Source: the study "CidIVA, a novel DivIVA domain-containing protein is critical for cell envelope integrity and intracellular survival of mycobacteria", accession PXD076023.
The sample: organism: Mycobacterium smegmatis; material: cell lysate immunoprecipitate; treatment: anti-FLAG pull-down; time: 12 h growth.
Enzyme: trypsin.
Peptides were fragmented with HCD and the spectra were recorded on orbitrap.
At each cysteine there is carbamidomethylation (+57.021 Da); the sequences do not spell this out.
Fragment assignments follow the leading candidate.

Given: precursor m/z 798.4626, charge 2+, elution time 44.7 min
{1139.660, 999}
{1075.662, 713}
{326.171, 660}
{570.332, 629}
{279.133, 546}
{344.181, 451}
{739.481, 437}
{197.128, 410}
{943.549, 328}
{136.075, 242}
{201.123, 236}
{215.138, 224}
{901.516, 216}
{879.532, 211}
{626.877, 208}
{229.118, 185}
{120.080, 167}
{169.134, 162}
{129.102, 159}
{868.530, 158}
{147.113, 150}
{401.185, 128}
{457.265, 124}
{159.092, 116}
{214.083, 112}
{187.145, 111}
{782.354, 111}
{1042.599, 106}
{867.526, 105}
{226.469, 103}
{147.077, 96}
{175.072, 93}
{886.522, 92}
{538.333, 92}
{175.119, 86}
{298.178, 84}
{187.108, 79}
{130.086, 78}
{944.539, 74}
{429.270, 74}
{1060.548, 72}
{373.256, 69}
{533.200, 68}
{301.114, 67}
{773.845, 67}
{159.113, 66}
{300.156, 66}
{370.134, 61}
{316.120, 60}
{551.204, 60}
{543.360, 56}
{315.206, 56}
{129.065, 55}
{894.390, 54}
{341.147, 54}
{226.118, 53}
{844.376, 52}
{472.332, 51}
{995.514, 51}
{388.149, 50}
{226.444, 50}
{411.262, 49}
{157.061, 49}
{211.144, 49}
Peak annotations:
175.119  y1+
373.256  y3+
543.360  y5+
739.481  y7+
886.522  y8+
943.549  y9+
1042.599  y10+
1139.660  y11+
570.332  y11++
626.877  y12++
215.138  b2+
344.181  b3+
457.265  b4+
1075.662  y11-CH4SO+
538.333  y11-CH4SO++
197.128  b2-H2O+
326.171  b3-H2O+
187.145  a2+
429.270  a4+
211.144  internal LP
401.185  internal PVGM(+15.99)
Rank 1: LTELPVGM(+15.99)PVAVVVR [very high]
Explained intensity: 56%
Precursor neutral mass: 1594.911 Da
Residues whose order the peaks leave open: L1-T2, P9-V10, A11-V12